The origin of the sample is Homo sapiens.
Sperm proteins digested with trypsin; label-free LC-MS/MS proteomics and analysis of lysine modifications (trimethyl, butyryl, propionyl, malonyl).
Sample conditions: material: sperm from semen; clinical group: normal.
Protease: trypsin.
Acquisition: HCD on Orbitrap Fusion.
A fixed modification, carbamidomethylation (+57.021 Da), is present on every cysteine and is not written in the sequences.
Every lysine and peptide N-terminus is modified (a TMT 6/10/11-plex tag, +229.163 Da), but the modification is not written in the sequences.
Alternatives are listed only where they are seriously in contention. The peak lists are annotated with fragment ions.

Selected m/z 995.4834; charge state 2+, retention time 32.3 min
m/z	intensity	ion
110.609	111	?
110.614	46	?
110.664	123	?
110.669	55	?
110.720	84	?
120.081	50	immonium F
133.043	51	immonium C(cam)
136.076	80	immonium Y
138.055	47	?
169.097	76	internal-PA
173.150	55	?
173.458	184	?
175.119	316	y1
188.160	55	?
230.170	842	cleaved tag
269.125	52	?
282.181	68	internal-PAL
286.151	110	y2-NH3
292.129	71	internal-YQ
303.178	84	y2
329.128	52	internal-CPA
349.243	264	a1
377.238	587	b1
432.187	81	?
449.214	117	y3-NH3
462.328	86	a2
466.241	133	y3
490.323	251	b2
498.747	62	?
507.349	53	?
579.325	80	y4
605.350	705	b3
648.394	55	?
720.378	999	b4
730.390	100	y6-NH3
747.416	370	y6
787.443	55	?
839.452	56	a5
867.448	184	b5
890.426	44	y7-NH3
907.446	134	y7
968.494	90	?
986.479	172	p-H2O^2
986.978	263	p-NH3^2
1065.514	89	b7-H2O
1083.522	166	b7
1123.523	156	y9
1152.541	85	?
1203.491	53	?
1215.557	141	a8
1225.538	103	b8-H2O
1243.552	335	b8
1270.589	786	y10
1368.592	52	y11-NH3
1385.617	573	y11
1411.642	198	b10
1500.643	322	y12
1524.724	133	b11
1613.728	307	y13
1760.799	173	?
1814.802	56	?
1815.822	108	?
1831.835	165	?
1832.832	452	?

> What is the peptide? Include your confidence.
FLDDFESCPALYQR
Conf.: high, 99%

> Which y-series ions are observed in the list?
y1, y2, y3, y4, y6, y7, y9, y10, y11, y12 and y13.